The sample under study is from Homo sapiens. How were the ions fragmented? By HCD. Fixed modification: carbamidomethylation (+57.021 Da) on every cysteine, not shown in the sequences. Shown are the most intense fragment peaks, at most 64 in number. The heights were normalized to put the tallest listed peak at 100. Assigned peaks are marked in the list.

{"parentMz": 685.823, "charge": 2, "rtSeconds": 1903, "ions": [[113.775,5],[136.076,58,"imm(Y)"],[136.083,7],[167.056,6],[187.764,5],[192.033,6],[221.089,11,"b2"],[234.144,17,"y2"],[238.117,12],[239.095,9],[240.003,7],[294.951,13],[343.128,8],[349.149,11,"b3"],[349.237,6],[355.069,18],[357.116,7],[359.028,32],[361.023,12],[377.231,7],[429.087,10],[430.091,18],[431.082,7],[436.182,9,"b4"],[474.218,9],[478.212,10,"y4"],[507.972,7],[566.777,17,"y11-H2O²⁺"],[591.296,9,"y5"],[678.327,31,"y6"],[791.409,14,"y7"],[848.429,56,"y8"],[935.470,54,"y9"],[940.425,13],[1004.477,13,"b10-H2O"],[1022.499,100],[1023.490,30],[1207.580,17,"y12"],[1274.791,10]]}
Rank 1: YGQSSGLSLEDSK [99%]
PTMs: none
Elemental formula: C57H91N15O24
Intensity explained: 47%
Backbone bonds with an ion: 10 of 12
From protein: Putative Polycomb group protein ASXL2 (ASXL2, Q76L83)
Observed mass: 1369.631 Da